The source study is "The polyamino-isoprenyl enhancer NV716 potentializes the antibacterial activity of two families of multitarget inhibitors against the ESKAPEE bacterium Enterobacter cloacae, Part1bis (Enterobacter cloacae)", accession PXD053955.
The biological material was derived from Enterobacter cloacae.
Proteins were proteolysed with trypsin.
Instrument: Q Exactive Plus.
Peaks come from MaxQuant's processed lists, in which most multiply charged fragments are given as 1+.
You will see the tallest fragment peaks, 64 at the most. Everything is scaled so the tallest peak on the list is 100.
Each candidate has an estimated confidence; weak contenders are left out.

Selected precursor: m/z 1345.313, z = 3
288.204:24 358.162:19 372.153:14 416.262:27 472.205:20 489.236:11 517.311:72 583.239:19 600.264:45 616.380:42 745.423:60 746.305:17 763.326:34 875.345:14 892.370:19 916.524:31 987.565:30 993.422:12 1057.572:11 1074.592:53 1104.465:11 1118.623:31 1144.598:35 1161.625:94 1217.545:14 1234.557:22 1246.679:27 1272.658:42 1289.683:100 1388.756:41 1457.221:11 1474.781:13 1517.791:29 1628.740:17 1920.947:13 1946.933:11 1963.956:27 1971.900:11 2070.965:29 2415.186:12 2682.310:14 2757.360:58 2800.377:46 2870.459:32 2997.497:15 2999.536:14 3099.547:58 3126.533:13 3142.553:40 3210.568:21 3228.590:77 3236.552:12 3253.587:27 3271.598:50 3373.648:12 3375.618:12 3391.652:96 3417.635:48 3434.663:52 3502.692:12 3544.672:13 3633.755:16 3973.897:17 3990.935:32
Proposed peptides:
1) DIENQYETQITQIEHEVSSSGQEVQSSAK[Carbamyl]EVTQLR - 0.90
Mods: carbamylation on K29
Elemental formula: C167H269N49O67
Theoretical neutral mass: 4032.9148 Da
Explained intensity: 67%
Backbone bonds with an ion: 22 of 34
From protein: Keratin, type I cytoskeletal 9 (KRT9, P35527)
Residues: 340-374
Protein's organism: Homo sapiens
Residues the ladder does not order: D1-E3, T11-E16, S18-Q22, L34-R35
Ions assigned: 1289.683 [y11], 1161.625 [y10], 517.311 [y4], 745.423 [y6], 1074.592 [y9], 3434.663 [y30], 3271.598 [y29], 3417.635 [y30-NH3], 2800.377 [y25], 600.264 [b5], 1272.658 [y11-NH3], 616.380 [y5], 1388.756 [y12], 3142.553 [y28], 1144.598 [y10-NH3], 763.326 [b6], 916.524 [y7], 987.565 [y8], 2070.965 [b17], 1517.791 [y13], 416.262 [y3], 1963.956 [y18], 3253.587 [y29-H2O], 288.204 [y2], 1234.557 [b10], 472.205 [b4], 583.239 [b5-NH3], 358.162 [b3], 892.370 [b7], 746.305 [b6-NH3], 2682.310 [y24-NH3], 1217.545 [b10-NH3], 875.345 [b7-NH3], 372.153 [internal-ENQ], 993.422 [b8], 1057.572 [y9-NH3], 1946.933 [y18-NH3], 1457.221 [y26^2], 1971.900 [b16]